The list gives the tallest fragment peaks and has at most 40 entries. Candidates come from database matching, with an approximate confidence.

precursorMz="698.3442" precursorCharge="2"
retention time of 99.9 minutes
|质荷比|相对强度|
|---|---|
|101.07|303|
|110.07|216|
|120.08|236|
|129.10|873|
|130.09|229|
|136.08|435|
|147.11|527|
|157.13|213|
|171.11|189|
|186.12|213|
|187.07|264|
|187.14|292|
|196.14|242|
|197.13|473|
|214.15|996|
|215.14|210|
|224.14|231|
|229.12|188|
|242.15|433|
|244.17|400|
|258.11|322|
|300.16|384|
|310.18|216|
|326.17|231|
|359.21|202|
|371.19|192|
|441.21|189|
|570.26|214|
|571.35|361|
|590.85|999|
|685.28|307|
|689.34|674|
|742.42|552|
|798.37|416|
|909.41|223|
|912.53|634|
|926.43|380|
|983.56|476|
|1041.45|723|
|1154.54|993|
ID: QILDQLDEMYK
Reliability: secure, 99%
Modified residues: none | Calculated monoisotopic mass: 1394.6752 Da | Error: -0.9 ppm | Intensity explained: 54% | Bonds covered: 9 of 10 | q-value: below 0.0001
Annotation: 147.11 y_1 +K, 310.18 y_2 +Y, 441.21 y_3 +M, 570.26 y_4 +E, 685.28 y_5 +D, 798.37 y_6 +L, 926.43 y_7 +Q, 1041.45 y_8 +D, 1154.54 y_9 +L, 242.15 b_2 +QI, 129.10 y_1-H2O, 130.09 y_1-NH3, 909.41 y_7-NH3, 224.14 b_2-H2O, 101.07 a_1, 214.15 a_2, 689.34 precursor-H2O++, 229.12 LD internal, 136.08 Imm-Y
Probable co-eluting peptide: LGEIAGIGLNVPSR (2+), giving 171.11 b_2, 300.16 b_3, 742.42 y_7, 912.53 y_9, 983.56 y_10

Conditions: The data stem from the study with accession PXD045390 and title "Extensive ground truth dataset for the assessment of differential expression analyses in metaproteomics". Digestion enzyme: trypsin. Fragmentation by HCD; spectra measured on Orbitrap Exploris 480.